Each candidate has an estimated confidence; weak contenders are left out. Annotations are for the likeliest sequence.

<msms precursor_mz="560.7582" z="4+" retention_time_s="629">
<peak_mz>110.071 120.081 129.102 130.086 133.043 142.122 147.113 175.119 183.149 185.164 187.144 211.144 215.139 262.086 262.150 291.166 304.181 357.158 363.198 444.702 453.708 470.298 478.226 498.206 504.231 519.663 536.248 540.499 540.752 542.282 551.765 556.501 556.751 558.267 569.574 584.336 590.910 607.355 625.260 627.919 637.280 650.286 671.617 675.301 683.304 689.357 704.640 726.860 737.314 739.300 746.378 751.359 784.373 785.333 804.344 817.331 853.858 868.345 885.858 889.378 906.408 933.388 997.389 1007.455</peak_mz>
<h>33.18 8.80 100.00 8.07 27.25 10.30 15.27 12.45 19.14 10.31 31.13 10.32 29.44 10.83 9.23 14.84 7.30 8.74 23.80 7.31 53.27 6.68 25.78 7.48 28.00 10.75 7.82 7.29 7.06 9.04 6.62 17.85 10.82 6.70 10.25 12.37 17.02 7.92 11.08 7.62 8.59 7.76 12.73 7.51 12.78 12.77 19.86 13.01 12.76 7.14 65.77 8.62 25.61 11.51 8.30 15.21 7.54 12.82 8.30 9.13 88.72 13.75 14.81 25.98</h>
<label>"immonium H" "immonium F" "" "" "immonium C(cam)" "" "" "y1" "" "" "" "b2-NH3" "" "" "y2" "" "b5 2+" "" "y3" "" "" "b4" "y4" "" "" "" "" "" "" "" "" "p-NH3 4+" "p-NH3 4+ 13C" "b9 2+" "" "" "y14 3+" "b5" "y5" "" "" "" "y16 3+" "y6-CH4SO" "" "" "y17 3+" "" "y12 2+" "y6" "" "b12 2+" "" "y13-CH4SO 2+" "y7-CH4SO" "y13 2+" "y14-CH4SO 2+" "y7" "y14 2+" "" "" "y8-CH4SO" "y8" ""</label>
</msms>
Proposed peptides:
1. KVIEHC[+57.0215]SNFKEENM[+15.9949]DTSR | 0.99
Modifications: carbamidomethylation on C6 and oxidation on M14
Share of listed intensity explained: 36%
Cleavages seen: 14 of 17
Protein: Protein zer-1 homolog (ZER1, Q7Z7L7)
Location: 749-766
Taxon: Homo sapiens
Observed mass: 2239.004 Da
Looks chimeric with: ITC[+57.0215]GGNNIGSK [z=2] - 147.113 is y1, 215.139 is b2, 291.166 is y3, 689.357 is y7, 746.378 is y8, 906.408 is y9, 1007.455 is y10

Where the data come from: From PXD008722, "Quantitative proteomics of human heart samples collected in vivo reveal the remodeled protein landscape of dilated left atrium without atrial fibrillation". In terms of species, the sample is from Homo sapiens. Recorded for this sample: material: right atrium biopsy; clinical group: mitral valve regurgitation; fraction: 7. The proteins underwent trypsin digestion. Which instrument and fragmentation? Q Exactive and HCD.